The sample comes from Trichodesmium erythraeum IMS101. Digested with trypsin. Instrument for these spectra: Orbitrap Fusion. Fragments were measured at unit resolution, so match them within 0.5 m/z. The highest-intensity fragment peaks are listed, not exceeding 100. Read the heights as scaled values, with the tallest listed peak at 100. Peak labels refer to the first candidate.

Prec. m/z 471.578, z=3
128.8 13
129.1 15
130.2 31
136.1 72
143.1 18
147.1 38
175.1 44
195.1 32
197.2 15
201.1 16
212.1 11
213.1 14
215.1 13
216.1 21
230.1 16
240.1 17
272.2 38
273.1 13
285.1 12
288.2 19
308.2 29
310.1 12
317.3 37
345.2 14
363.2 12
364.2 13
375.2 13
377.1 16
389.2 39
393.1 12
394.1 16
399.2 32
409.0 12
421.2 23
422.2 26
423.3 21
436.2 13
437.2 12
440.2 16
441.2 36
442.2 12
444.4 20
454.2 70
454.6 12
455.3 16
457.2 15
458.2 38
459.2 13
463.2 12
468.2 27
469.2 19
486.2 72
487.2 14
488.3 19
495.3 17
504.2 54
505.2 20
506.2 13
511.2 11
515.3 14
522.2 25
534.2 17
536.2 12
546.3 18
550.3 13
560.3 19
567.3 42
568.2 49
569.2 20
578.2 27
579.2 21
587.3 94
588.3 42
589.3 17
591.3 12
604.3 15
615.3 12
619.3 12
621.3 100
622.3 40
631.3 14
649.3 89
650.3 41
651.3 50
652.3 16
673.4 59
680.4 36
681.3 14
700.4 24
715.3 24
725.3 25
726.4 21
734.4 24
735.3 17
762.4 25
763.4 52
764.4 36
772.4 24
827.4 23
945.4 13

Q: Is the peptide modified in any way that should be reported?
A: Yes, the following: oxidation on M7.

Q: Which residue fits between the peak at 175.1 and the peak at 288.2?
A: The residue mass of leucine or isoleucine (L/I) is 113.1, which matches the gap of 113.1.

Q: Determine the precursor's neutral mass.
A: Evaluating 3 × (m/z − 1.00728) gives 1411.712 Da.

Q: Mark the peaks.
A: 175.1 y1 | 288.2 y2 | 389.2 y3 | 195.1 y3^2 | 504.2 y4 | 651.3 y5 | 399.2 b3 | 486.2 b4 | 649.3 b5 | 762.4 b6 | 468.2 b4-18 | 129.1 a1 | 136.1 imm(Y) | 505.2 y4 isotope | 650.3 b5 isotope | 652.3 y5 isotope

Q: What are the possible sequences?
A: RLESYLM[Oxidation]DTIR
Match confidence: confident

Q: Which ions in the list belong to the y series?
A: y1, y2, y3, y4 and y5.

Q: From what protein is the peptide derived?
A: Histidine--tRNA ligase (hisS, Q117Y8), residues 24 to 34.

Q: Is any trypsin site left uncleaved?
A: Cleavage was missed after R1, for a total of 1.